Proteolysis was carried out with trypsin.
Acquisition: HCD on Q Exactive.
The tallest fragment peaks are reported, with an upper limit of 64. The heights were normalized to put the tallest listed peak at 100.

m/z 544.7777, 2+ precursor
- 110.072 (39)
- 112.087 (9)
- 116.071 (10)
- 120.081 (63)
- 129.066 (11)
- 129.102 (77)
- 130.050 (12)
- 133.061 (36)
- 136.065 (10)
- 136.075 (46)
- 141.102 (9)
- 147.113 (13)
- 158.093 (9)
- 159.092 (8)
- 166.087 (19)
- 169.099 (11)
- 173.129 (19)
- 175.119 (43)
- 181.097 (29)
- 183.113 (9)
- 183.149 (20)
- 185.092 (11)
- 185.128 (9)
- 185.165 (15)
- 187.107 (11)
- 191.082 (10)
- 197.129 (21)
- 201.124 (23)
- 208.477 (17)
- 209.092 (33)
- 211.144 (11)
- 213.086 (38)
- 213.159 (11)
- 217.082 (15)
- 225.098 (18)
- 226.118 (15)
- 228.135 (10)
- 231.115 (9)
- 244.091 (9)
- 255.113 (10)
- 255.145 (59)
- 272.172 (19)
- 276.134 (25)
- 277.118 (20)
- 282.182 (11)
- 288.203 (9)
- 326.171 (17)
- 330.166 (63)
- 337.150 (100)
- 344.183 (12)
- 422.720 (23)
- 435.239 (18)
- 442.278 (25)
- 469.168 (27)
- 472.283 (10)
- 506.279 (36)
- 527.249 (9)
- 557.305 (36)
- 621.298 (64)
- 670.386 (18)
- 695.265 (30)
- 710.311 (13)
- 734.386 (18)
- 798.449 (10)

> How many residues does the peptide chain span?
Number of residues: 9.

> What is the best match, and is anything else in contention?
EPQLDAM(ox)LR
Confidence: confident

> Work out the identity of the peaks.
112.087 = imm R-NH3, 158.093 = y_1-NH3, 175.119 = y_1, 209.092 = b_2-H2O, 288.203 = y_2, 337.150 = b_3-H2O, 422.720 = y_7-H2O^2, 435.239 = y_3, 442.278 = y_4-CH4SO, 506.279 = y_4, 557.305 = y_5-CH4SO, 621.298 = y_5, 670.386 = y_6-CH4SO, 734.386 = y_6, 798.449 = y_7-CH4SO